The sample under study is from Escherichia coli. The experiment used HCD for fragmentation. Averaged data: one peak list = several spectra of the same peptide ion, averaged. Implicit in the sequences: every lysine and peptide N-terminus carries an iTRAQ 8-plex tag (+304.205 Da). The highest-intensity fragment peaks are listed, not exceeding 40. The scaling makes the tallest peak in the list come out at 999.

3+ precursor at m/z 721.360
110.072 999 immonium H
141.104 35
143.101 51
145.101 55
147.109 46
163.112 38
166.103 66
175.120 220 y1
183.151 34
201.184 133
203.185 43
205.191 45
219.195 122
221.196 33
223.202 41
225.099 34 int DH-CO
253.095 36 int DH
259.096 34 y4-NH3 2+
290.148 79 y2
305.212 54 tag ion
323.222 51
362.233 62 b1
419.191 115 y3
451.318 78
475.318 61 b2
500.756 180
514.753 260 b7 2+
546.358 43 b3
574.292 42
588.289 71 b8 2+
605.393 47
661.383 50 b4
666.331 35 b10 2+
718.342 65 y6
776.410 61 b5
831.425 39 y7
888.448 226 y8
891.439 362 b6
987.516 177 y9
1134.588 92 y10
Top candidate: GLADDDHFVGLAIDEDR (secure, 99%)
Elemental formula: C86[13C]7H144N25[15N]O33; Theoretical neutral mass: 2161.0594 Da; Backbone bonds with an ion: 14 of 16; Protein: Flavodoxin 1 (fldA, P61949); Location: 132-148; Taxon: Escherichia coli; Order taken from the database: A12-D14